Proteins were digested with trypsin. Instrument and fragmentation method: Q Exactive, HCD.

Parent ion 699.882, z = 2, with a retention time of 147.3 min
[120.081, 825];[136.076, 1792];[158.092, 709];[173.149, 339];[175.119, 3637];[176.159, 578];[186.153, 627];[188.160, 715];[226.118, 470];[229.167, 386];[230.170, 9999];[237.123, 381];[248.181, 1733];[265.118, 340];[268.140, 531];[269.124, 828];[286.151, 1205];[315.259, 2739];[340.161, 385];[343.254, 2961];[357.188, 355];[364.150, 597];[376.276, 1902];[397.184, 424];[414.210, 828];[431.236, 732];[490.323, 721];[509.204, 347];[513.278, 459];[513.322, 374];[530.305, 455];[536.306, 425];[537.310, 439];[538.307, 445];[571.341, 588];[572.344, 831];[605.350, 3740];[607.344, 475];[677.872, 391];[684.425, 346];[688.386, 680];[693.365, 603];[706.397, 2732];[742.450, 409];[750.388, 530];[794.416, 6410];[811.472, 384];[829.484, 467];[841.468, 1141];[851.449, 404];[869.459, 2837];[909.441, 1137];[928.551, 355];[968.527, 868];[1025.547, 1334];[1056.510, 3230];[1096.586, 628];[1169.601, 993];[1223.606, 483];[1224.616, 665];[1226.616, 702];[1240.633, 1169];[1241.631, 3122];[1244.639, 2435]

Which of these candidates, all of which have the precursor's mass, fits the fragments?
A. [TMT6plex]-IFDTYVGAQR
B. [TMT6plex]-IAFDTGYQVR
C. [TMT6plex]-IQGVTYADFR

A. Matched b and y ions per candidate: 15 for A, 3 for B and 3 for C.

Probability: 99%
Marked peaks: {"230.17": "cleaved tag", "794.42": "y7", "605.35": "b3", "175.12": "y1", "1056.51": "y9", "343.25": "b1", "869.46": "b5", "315.26": "a1", "706.40": "b4", "136.08": "immonium Y", "1025.55": "b7", "286.15": "y2-17", "841.47": "a5", "909.44": "y8", "968.53": "b6", "414.21": "y4-17", "120.08": "immonium F", "431.24": "y4", "490.32": "b2", "158.09": "y1-17", "688.39": "b4-18", "1096.59": "b8", "693.37": "y6", "364.15": "internal FDT", "513.28": "y5-17", "530.31": "y5", "851.45": "b5-18", "237.12": "internal TY-28", "357.19": "y3-17", "265.12": "internal TY"}